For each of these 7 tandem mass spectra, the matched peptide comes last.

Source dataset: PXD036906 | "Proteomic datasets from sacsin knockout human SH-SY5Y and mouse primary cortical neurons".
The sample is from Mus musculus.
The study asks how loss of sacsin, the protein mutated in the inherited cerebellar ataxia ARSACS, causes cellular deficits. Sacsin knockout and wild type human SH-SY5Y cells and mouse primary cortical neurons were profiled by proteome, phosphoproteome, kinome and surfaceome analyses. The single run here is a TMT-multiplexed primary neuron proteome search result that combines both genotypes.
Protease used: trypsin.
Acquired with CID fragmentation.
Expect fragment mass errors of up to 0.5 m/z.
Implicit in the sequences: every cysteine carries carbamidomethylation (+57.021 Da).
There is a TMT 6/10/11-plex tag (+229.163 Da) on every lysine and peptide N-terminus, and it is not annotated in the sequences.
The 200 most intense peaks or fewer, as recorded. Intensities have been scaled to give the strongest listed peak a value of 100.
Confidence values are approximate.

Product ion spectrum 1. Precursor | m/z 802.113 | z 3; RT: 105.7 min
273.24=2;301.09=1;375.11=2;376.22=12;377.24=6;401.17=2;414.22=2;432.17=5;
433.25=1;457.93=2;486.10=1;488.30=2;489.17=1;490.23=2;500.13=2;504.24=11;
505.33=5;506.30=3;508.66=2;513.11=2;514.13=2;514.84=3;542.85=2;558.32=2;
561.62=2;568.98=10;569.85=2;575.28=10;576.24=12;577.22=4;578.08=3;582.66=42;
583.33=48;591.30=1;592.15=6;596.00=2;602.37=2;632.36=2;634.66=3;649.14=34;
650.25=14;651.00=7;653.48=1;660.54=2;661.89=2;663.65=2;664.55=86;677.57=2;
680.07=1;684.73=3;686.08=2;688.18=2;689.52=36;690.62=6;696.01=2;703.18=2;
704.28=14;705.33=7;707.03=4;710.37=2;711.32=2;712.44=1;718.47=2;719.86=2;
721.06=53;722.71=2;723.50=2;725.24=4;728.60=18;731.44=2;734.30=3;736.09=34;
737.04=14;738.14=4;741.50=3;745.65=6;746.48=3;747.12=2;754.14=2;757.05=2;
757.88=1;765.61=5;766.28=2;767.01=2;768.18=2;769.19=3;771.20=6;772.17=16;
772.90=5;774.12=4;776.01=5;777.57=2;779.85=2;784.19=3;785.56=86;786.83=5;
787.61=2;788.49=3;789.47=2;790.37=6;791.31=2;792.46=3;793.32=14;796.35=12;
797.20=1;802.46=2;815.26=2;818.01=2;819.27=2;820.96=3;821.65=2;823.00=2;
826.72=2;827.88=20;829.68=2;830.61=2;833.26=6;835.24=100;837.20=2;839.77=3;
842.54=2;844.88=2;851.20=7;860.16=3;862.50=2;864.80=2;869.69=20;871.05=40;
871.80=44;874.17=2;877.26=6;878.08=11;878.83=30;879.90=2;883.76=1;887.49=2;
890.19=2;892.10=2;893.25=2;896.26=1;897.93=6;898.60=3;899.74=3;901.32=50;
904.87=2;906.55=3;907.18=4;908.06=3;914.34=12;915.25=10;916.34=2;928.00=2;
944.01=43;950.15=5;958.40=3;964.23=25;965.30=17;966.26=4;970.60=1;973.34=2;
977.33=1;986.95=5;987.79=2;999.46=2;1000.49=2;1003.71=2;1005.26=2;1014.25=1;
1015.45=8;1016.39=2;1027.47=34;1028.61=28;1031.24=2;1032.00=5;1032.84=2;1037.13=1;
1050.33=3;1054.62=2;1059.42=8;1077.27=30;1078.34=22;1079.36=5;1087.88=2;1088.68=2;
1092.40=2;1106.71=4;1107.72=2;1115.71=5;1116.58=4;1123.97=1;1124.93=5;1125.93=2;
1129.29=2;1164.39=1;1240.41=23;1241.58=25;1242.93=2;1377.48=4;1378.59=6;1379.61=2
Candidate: LFTLPLLHYLEVSGCGSLR
Conf.: almost certain, 99%
Calculated monoisotopic mass: 2403.3187 Da
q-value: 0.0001
Source protein: Leucine-rich repeat-containing protein 47 (Lrrc47, Q505F5)
Fragment matches:
432.17,y(4)
433.25,y(4) M+1
582.66,b(8)^2+
592.15,y(5)
649.14,y(6)
650.25,y(6) M+1
664.55,b(9)^2+
689.52,y(12)^2+
704.28,b(4)
705.33,b(4) M+1
721.06,b(10)^2+
736.09,y(7)
737.04,y(7) M+1
745.65,y(13)^2+
785.56,b(11)^2+
793.32,y(14)-H2O^2+
835.24,y(8)
878.83,b(13)^2+
914.34,b(6)
964.23,y(9)
965.30,y(9) M+1
1015.45,b(16)^2+
1027.47,b(7)
1028.61,b(7) M+1
1077.27,y(10)
1078.34,y(10) M+1
1240.41,y(11)
1377.48,y(12)

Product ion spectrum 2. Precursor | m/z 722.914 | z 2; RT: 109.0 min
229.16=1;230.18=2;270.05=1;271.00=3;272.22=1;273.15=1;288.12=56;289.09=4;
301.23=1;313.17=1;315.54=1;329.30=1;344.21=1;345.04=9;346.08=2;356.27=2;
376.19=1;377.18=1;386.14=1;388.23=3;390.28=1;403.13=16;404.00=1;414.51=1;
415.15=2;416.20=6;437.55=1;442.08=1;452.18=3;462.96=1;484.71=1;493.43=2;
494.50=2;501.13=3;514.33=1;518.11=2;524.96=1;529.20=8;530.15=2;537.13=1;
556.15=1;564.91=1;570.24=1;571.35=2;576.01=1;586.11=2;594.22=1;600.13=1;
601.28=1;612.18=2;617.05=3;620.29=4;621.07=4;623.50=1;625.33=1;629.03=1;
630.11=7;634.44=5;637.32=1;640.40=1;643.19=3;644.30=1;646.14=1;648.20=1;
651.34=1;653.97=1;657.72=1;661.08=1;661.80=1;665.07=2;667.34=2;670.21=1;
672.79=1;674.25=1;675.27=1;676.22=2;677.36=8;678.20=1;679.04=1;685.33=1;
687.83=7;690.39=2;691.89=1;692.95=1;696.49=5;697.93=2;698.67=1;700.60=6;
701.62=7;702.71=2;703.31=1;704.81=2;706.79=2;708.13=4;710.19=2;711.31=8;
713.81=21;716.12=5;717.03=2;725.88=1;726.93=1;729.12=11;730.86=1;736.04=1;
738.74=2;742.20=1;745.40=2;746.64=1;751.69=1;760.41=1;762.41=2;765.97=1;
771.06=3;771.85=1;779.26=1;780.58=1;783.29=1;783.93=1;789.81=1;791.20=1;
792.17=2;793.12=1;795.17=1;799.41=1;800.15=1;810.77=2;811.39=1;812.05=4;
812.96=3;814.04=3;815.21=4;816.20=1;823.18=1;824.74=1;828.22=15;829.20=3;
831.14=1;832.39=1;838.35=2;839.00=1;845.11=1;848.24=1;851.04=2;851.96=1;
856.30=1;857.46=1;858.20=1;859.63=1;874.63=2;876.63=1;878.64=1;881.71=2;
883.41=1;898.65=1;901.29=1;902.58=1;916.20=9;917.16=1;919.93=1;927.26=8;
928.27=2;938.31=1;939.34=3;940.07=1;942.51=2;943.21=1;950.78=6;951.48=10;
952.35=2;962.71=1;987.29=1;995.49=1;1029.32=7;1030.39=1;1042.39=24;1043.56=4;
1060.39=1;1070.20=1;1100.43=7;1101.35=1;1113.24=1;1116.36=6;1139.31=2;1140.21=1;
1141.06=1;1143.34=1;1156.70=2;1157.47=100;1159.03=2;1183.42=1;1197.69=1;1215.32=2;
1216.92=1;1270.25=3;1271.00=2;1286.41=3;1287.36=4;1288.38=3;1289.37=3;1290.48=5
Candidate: DALTVVVDDLR
Conf.: almost certain, 99%
Calculated monoisotopic mass: 1443.8136 Da
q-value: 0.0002
Source protein: Arf-GAP with coiled-coil, ANK repeat and PH domain-containing protein (Acap3, Q6NXL5)
Fragment matches:
271.00,y(2)-NH3
288.12,y(2)
345.04,b(1)
403.13,y(3)
404.00,y(3) M+1
416.20,b(2)
518.11,y(4)
529.20,b(3)
530.15,b(3) M+1
612.18,b(4)-H2O
617.05,y(5)
630.11,b(4)
711.31,b(5)-H2O
713.81,precursor-H2O^2+
716.12,y(6)
717.03,y(6) M+1
729.12,b(5)
815.21,y(7)
816.20,y(7) M+1
828.22,b(6)
829.20,b(6) M+1
916.20,y(8)
917.16,y(8) M+1
927.26,b(7)
928.27,b(7) M+1
1029.32,y(9)
1030.39,y(9) M+1
1042.39,b(8)
1043.56,b(8) M+1
1100.43,y(10)
1101.35,y(10) M+1
1157.47,b(9)

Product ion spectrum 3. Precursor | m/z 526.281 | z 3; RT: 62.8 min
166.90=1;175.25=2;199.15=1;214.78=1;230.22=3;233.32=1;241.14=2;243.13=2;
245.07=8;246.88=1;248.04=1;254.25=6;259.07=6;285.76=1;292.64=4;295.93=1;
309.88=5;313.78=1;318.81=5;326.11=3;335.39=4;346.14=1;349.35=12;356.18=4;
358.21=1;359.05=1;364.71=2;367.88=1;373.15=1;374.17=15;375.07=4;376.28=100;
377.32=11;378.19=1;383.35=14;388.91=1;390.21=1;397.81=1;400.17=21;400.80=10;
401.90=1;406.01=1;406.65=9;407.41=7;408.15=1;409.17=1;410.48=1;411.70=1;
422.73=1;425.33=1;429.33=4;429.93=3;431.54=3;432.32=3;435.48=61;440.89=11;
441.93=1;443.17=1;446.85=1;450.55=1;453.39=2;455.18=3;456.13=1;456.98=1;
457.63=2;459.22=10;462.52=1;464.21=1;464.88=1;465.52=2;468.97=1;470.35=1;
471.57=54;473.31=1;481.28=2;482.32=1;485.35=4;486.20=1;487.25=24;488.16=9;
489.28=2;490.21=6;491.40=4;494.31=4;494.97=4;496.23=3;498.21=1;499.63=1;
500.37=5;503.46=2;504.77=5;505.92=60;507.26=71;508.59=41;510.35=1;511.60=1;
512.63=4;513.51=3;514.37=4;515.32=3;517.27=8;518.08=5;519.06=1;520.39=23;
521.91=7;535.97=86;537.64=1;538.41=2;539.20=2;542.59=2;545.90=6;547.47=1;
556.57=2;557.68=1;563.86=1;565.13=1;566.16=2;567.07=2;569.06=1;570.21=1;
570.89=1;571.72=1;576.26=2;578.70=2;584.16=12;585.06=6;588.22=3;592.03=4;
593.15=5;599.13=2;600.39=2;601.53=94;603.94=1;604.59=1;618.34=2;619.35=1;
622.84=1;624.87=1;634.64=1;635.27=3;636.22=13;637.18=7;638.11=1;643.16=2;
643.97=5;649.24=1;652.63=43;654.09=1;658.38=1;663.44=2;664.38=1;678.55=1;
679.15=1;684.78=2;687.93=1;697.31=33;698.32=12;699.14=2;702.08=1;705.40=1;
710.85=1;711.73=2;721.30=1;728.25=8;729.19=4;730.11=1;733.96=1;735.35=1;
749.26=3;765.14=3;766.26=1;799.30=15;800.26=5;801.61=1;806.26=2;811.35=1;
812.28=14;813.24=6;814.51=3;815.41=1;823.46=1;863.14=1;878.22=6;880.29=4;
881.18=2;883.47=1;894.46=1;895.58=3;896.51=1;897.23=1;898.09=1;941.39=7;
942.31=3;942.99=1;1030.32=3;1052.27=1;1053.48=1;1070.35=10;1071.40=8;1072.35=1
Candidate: EQPLDEEMK
Conf.: almost certain, 99%
Calculated monoisotopic mass: 1575.8220 Da
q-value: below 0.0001
Source protein: Sodium/potassium-transporting ATPase subunit alpha-3 (Atp1a3, Q6PIC6)
Fragment matches:
349.35,b(4)^2+
374.17,y(4)-H2O^2+
376.28,y(1)
377.32,y(1) M+1
383.35,y(4)^2+
406.65,b(5)^2+
440.89,y(5)^2+
459.22,a(2)
471.57,b(6)^2+
487.25,b(2)
488.16,b(2) M+1
507.26,y(2)
520.39,precursor-H2O^3+
535.97,b(7)^2+
584.16,b(3)
585.06,b(3) M+1
601.53,b(8)^2+
636.22,y(3)
637.18,y(3) M+1
697.31,b(4)
698.32,b(4) M+1
812.28,b(5)
813.24,b(5) M+1
880.29,y(5)
881.18,y(5) M+1
941.39,b(6)
942.31,b(6) M+1
1070.35,b(7)
1071.40,b(7) M+1

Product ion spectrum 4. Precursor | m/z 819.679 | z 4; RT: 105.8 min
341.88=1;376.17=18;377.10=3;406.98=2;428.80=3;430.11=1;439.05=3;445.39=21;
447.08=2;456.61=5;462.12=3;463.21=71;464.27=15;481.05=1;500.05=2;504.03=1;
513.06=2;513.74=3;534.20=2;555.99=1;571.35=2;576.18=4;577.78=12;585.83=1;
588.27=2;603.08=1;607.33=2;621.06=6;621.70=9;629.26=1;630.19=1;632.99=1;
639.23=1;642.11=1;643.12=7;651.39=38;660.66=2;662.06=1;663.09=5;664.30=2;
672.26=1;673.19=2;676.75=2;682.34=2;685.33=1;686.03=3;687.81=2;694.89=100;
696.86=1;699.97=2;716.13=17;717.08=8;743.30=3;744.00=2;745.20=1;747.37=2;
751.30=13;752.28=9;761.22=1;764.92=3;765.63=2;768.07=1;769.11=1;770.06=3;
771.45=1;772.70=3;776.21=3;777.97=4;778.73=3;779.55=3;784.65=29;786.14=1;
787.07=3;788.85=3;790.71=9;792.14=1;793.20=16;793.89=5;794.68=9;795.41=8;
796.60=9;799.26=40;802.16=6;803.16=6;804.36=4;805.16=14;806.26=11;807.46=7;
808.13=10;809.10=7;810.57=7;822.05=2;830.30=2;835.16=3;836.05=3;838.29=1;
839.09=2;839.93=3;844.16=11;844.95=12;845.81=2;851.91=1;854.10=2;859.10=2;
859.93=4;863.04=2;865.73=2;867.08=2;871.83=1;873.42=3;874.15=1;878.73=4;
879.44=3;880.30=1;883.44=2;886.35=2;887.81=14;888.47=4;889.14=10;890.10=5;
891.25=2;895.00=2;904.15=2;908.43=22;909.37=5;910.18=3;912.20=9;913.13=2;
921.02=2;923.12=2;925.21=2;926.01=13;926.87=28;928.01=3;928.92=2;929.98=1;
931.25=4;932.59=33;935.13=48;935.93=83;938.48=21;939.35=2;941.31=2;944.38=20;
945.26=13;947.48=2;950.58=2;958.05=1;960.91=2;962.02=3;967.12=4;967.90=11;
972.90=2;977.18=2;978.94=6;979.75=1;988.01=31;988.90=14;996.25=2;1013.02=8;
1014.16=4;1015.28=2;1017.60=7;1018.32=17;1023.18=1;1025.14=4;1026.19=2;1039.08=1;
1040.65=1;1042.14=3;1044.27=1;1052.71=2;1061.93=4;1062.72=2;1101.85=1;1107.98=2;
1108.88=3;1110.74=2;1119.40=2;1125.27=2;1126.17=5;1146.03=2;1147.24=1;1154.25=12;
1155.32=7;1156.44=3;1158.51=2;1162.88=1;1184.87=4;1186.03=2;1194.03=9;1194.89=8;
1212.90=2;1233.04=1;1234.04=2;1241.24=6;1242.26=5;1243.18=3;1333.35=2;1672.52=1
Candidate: SLGTGAPVIESPYGESISPEDAPESISK
Conf.: almost certain, 99%
Calculated monoisotopic mass: 3274.6862 Da
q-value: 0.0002
Source protein: Cleavage stimulation factor subunit 2 (Cstf2, Q8BIQ5)
Fragment matches:
376.17,y(1)
377.10,y(1) M+1
445.39,y(6)^2+ or y(2)-H2O
463.21,y(2)
464.27,y(2) M+1
576.18,y(3)
577.78,b(10)^2+
588.27,b(4)
651.39,y(10)^2+
694.89,y(11)^2+
716.13,b(6)
717.08,b(6) M+1
751.30,y(12)^2+ or b(13)^2+
795.41,b(7)-H2O
844.16,b(15)^2+
887.81,y(15)^2+ or b(16)^2+
944.38,b(17)^2+
988.01,b(18)^2+
1018.32,y(17)^2+
1194.03,b(22)^2+

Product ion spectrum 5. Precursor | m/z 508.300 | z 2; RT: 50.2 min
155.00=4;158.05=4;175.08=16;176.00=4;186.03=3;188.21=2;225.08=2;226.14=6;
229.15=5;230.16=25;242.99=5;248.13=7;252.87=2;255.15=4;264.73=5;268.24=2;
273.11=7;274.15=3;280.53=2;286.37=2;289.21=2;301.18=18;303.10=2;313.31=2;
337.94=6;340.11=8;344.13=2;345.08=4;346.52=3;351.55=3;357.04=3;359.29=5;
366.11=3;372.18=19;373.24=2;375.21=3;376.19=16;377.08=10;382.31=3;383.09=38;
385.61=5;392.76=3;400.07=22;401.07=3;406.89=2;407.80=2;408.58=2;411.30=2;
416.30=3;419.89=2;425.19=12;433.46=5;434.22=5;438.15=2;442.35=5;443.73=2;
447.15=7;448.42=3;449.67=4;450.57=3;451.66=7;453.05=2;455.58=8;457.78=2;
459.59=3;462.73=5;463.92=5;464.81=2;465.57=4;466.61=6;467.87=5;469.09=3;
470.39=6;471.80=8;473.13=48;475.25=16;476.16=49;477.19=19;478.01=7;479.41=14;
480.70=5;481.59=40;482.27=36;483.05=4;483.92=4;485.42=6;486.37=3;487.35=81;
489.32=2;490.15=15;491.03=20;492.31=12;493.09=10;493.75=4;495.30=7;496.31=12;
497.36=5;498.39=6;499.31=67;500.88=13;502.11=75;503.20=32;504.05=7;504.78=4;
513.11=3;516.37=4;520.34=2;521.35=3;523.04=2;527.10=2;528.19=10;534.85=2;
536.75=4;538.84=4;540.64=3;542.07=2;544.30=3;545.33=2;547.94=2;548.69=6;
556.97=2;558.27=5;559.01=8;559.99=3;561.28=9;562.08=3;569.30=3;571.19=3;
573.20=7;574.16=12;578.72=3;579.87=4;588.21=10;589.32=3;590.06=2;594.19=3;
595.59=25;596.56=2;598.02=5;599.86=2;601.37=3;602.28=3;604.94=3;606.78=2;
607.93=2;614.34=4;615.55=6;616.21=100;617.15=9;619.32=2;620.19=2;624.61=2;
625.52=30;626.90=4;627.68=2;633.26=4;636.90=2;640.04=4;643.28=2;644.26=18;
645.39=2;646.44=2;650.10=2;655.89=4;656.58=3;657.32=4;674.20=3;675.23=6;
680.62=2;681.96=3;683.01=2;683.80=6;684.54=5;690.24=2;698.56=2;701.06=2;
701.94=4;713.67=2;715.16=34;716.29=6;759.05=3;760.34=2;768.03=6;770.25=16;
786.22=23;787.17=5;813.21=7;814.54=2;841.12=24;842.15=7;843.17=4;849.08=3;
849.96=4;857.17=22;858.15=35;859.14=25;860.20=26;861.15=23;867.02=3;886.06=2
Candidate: AAMLPGAR
Conf.: highly likely, 95%
Calculated monoisotopic mass: 1014.5847 Da
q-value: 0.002
Source protein: 5'-3' exoribonuclease 2 (Xrn2, Q9DBR1)
Fragment matches:
175.08,y(1)
301.18,b(1)
372.18,b(2)
373.24,b(2) M+1
400.07,y(4)
401.07,y(4) M+1
475.25,a(3)
499.31,precursor-H2O^2+
616.21,b(4)
617.15,b(4) M+1
644.26,y(6)
645.39,y(6) M+1
715.16,y(7)
716.29,y(7) M+1
770.25,b(6)

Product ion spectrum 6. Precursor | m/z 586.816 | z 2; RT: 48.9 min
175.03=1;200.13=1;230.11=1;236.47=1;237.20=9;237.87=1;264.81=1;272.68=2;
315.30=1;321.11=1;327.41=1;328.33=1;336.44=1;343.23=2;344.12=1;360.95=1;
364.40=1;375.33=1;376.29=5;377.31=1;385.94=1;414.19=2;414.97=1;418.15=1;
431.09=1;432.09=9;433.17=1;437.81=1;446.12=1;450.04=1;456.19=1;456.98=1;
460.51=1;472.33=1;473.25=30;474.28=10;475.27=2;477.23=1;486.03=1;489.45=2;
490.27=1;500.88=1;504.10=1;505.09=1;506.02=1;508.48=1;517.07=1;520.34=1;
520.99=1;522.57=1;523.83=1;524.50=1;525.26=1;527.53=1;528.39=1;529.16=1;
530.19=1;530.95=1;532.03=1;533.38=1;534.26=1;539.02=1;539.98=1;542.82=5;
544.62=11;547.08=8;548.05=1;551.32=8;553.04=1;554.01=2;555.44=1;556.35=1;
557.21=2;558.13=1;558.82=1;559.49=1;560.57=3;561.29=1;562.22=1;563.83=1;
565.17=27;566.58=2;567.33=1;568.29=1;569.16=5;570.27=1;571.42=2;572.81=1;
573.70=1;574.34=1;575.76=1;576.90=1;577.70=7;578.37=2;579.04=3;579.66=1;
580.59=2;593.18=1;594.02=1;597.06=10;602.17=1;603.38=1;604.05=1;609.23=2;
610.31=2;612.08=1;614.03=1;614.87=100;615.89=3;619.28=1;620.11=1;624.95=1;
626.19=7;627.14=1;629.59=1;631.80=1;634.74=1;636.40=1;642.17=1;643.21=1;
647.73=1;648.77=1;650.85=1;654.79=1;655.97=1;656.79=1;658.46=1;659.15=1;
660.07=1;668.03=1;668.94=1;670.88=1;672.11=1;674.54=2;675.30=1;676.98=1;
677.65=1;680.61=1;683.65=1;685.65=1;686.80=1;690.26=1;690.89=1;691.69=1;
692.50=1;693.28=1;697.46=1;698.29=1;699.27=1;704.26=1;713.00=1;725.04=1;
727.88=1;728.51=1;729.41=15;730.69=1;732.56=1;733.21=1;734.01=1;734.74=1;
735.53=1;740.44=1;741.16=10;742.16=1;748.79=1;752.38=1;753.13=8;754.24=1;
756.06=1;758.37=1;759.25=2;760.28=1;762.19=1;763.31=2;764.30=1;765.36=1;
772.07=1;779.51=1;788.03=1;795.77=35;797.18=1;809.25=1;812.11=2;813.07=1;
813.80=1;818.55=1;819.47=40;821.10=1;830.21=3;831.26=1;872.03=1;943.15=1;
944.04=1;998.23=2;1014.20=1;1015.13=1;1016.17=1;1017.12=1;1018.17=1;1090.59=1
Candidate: LAPDDAWR
Conf.: highly likely, 90%
Calculated monoisotopic mass: 1171.6189 Da
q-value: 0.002
Source protein: ubiquitinyl hydrolase 1 (Usp31, E9Q6Y8)
Fragment matches:
414.19,b(2)
432.09,y(3)
433.17,y(3) M+1
547.08,y(4)
548.05,y(4) M+1
577.70,precursor-H2O^2+
626.19,b(4)
627.14,b(4) M+1
741.16,b(5) or y(6)-H2O
759.25,y(6)
760.28,y(6) M+1
830.21,y(7)
831.26,y(7) M+1

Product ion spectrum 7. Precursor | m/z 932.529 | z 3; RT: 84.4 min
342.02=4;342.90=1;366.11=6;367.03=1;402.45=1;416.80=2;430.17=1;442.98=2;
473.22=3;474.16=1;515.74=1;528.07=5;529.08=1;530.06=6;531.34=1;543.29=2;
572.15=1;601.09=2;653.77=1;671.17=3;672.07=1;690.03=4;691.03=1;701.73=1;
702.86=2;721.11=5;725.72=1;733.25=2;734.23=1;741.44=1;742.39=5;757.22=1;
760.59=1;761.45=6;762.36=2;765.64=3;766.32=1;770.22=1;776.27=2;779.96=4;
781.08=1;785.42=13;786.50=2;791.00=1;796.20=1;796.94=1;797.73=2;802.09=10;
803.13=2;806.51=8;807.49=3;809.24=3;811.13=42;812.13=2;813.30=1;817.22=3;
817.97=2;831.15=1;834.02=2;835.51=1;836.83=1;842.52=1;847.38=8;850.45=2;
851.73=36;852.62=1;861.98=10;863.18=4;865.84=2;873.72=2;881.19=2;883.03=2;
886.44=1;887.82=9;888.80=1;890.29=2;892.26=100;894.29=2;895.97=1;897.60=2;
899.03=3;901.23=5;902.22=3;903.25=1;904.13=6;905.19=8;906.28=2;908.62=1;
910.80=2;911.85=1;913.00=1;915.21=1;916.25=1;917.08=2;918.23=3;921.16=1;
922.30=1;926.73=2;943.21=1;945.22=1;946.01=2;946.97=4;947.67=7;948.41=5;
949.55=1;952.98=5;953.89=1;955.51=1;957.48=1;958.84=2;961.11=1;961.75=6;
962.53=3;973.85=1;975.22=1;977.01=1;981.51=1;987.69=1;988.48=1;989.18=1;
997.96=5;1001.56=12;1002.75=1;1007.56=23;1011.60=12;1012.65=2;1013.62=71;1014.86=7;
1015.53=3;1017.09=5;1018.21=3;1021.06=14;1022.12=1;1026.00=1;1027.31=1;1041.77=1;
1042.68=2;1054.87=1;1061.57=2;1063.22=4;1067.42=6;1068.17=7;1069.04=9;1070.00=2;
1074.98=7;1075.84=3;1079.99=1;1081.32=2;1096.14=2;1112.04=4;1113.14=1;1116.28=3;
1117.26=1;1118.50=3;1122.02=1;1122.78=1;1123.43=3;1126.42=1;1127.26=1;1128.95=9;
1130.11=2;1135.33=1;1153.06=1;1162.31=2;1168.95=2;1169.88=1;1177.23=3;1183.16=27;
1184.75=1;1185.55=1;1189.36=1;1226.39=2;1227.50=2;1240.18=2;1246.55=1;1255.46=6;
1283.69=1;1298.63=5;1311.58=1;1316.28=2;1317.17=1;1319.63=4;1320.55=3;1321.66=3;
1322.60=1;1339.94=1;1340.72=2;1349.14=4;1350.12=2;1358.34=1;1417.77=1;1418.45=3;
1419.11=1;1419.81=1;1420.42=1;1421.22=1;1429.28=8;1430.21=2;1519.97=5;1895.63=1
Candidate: SLLQMVPLDEGTSERPLQVPK
Conf.: highly likely, 90%
Calculated monoisotopic mass: 2794.5668 Da
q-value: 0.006
Source protein: Inositol polyphosphate 5-phosphatase OCRL (Ocrl, Q6NVF0)
Fragment matches:
473.22,y(2)
474.16,y(2) M+1
543.29,b(3)
721.11,y(11)^2+
785.42,y(12)^2+ or b(5)-NH3
1063.22,y(17)^2+
1162.31,b(19)^2+
1240.18,y(20)^2+